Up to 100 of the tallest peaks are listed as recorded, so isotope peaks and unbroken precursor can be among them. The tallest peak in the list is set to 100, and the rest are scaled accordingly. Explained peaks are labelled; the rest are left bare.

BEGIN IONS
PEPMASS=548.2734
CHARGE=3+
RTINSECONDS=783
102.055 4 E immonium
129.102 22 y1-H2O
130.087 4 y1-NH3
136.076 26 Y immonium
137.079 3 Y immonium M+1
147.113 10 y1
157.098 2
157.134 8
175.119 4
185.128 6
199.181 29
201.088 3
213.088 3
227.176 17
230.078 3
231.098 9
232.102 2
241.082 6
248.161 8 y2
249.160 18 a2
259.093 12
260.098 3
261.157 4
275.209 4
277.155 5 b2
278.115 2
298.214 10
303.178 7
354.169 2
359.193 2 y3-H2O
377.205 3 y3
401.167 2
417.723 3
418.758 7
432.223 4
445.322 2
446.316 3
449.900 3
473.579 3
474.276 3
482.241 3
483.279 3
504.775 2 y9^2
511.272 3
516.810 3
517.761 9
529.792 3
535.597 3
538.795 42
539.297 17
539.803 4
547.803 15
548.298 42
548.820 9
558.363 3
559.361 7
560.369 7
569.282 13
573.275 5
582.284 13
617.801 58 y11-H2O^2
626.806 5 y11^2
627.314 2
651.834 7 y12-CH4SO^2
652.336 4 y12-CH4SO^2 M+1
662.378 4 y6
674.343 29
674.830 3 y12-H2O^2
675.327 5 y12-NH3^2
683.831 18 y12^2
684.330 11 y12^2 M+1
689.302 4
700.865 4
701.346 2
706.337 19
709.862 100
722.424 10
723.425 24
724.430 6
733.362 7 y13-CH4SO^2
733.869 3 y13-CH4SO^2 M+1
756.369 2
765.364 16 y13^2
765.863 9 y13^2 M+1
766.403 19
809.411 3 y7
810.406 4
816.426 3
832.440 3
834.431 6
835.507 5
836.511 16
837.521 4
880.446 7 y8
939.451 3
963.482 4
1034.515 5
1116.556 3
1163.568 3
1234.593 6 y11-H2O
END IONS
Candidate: IYNDEKAM[+15.9949]ATIETK
Assignment confidence: 0.99
Could also be: none close
Molecular formula: C70H115N17O26S | Theoretical neutral mass: 1641.7920 Da | Mass error: +3.9 ppm | Explained intensity: 29% | Bonds covered: 10 of 13 | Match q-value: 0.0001
Further peaks fit a co-eluting peptide: LLAIAEAEKHHEQR (3+, m/z 548.97): 175.119 is y1, 227.176 is b2, 298.214 is b3, 303.178 is y2, 432.223 is y3, 569.282 is y4, 706.337 is y5, 834.431 is y6, 963.482 is y7, 1034.515 is y8

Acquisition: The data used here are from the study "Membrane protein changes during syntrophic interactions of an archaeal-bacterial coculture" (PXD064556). The study covers Nitratidesulfovibrio vulgaris str. Hildenborough and Methanococcus maripaludis S2. Recorded for this sample: treatment: monoculture; material: whole cells; medium: CCMA medium, anaerobic, 37 °C; time: stationary phase. The digesting enzyme was trypsin. Spectra were acquired by HCD fragmentation; the instrument was Orbitrap Exploris 480.